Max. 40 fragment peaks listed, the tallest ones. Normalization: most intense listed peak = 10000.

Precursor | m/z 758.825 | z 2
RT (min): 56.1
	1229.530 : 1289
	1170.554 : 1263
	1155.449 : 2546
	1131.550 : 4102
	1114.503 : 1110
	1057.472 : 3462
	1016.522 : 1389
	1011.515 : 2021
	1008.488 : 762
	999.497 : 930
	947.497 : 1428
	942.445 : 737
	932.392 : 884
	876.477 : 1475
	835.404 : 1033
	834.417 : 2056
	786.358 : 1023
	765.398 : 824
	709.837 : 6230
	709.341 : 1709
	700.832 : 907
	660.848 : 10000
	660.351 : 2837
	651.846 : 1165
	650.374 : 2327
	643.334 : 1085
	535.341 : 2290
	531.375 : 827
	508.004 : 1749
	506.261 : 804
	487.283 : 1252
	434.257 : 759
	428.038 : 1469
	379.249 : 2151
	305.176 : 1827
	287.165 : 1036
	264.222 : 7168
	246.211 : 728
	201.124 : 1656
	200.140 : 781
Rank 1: GK(+4.03)DS(+79.97)LS(+79.97)DDGVDLK(+4.03)
ID confidence: very high
Molecular formula: C55H87[2H]8N15O30P2
Calculated mass: 1515.6347 Da
Stretches of unproven order: G1-D3, S4-L5, G9-V10, L12-K13
Peak labels: y2-H2O = 246.211, y2 = 264.222, b3-H2O = 287.165, b3 = 305.176, y3 = 379.249, b5-H3PO4 = 487.283, y5 = 535.341, precursor-H3PO4^2+ = 709.837, y7 = 765.398, y8-H3PO4 = 834.417, y8 = 932.392, y9-H3PO4 = 947.497, y10-H3PO4 = 1114.503, b11-H3PO4 = 1155.449, y11-H3PO4 = 1229.530

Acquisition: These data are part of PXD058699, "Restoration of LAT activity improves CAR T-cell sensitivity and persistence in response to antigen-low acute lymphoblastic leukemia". The sample originates from Homo sapiens. The sample: strain: Jurkat (CD22BBz CAR clone) co-incubated with NALM6; material: cells; time: 15 min co-incubation; extract: phosphopeptides (TiO2 and Fe-NTA enrichment); fraction: high pH fraction 6. The digest was prepared with trypsin. Fragment spectra were generated by HCD and measured on Q Exactive HF-X.